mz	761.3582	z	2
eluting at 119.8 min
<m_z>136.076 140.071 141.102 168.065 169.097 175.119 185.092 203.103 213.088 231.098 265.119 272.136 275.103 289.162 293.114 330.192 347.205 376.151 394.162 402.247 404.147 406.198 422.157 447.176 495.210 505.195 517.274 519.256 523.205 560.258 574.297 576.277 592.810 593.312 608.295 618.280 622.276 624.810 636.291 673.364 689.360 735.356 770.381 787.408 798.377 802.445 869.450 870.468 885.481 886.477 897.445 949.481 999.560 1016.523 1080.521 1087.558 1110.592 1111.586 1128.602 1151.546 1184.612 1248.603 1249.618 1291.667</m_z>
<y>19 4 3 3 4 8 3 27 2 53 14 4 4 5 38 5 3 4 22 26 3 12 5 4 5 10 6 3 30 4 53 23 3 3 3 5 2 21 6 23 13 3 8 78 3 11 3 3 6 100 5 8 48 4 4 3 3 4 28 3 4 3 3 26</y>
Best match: SGEPAMM[Oxidation]LIGGDATR
How sure: 90%
Modified residues: oxidation on M7; Molecular formula: C61H104N18O23S2; Theoretical neutral mass: 1520.6963 Da; Intensity explained: 14%; Taxon: Mycobacterium tuberculosis; Order not fixed by the main ion series: S1-E3, P4-A5, G11-D12, A13-T14
Assignments: y1 (175.119); y3 (347.205); y5 (519.256); y6 (576.277); y12-CH4SO²⁺ (592.810); y12-CH4SO²⁺ 13C (593.312); y12²⁺ (624.810); y7 (689.360); y8 (802.445); y9-CH4SO (885.481); y9 (949.481); y10-CH4SO (1016.523); y10 (1080.521); y11-CH4SO (1087.558); y12-CH4SO (1184.612); y12 (1248.603)
Likely interfering peptide: TEYEIVNVGDINR/2 at m/z 761.38, with b2 (231.098); y2 (289.162); b3 (394.162); y3 (402.247); y4 (517.274); b4 (523.205); y5 (574.297); b5 (636.291); y6 (673.364); b6 (735.356); y7 (787.408); y8 (886.477); y9 (999.560); y10 (1128.602); y11 (1291.667)

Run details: In terms of species, the sample is from Mycobacterium tuberculosis H37Rv. Cultures induced with anhydrotetracycline 36 h, labelled with azidohomoalanine 12 h; newly synthesized proteins captured on alkyne click-chemistry resin, on-column trypsin digestion; label-free LC-MS/MS on Orbitrap Eclipse. Cleaved with trypsin. MS instrument: Orbitrap Eclipse.